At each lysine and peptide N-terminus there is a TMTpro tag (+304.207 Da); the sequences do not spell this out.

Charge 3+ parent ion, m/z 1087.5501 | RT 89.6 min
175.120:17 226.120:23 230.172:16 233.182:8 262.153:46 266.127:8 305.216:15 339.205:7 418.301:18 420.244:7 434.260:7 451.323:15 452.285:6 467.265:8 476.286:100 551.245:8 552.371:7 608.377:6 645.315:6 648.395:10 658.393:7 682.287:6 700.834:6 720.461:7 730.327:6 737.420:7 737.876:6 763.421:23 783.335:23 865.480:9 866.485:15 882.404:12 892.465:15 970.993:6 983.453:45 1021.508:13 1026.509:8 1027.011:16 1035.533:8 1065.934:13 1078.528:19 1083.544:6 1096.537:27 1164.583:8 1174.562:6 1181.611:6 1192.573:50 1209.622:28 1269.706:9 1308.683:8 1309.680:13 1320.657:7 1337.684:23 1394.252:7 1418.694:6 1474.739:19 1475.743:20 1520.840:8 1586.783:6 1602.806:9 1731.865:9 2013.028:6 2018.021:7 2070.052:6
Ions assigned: y1+ +R at 175.120, y2+ +S at 262.153, y5+ +SSD at 551.245, y6+ +M at 682.287, y7+ +T at 783.335, y8+ +V at 882.404, y9+ +T at 983.453, y10+ +I at 1096.537, y11+ +L at 1209.622, y12+ +Q at 1337.684, y13+ +H at 1474.739, y13++ at 737.876, y14+ +Q at 1602.806, b1+ +L at 418.301, b3+ +TE at 648.395, b4+ +D at 763.421, b5+ +E at 892.465, b6+ +E at 1021.508, b7+ +G at 1078.528, b8+ +N at 1192.573, b15++ at 1026.509, y12-NH3+ at 1320.657, y19-NH3++ at 1083.544, b8-H2O+ at 1174.562, b18-NH3++ at 1181.611, a8+ at 1164.583, int. PQ at 226.120, int. QH at 266.127, int. PQL at 339.205, int. PQLQ at 467.265, whole tag at 305.216, b15++ isotope at 1027.011, y13+ isotope at 1475.743
Likeliest peptide: LTEDEEGNPQLQQHQLITVTMSSDSR, probability 0.99
Theoretical neutral mass: 3259.5951 Da; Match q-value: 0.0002; Protein: Pyruvate dehydrogenase protein X component, mitochondrial (Pdhx, Q8BKZ9)

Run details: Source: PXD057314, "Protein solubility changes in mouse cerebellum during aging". This sample is of Mus musculus origin. The sample: run type: fraction series; material: cerebellum; fraction: 54. The digest was prepared with trypsin. Fragmentation was carried out by HCD, with Orbitrap Exploris 480 as the instrument.